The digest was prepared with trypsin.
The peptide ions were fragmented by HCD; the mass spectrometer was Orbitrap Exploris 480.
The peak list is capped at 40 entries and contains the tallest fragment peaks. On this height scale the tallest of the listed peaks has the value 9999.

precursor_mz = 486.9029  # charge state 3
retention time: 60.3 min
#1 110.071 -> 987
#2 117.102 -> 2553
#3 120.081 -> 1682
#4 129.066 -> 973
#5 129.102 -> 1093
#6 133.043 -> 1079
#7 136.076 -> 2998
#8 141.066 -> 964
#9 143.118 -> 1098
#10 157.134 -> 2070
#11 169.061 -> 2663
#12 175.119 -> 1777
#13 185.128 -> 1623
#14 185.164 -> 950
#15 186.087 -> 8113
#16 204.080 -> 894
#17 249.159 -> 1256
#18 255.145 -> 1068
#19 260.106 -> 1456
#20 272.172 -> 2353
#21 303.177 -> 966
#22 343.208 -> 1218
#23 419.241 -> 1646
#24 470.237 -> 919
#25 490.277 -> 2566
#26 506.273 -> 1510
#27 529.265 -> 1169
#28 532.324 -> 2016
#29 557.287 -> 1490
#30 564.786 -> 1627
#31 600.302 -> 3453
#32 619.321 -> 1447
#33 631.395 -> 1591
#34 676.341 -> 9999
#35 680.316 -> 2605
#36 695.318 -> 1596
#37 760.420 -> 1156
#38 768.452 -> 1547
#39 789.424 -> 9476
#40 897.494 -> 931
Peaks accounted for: 175.12 = y1 +R, 272.17 = y2 +P, 419.24 = y3 +F, 532.32 = y4 +I, 631.40 = y5 +V, 768.45 = y6 +H, 897.49 = y7 +E, 529.27 = y8 2+ +C[+57.0215], 564.79 = y9 2+ +A, 600.30 = y10 2+ +A, 680.32 = y11 2+ +C[+57.0215], 260.11 = b2 +VC[+57.0215], 255.15 = y2-NH3, 110.07 = Imm-H, 120.08 = Imm-F, 133.04 = Imm-C(cam)
Peptide call: VC[+57.0215]AAC[+57.0215]EHVIFPR, probability 99%
Mods: carbamidomethylation on C2 and carbamidomethylation on C5
Chemical formula: C63H99N19O17S2
Theoretical neutral mass: 1457.6908 Da
Bond coverage: 11 of 11
Residues the ladder does not order: none
Another precursor seems to contribute: GQLGEFAPR, 2+, precursor 487.75. Ions: 186.09 = b2, 343.21 = y3, 490.28 = y4, 619.32 = y5, 676.34 = y6, 789.42 = y7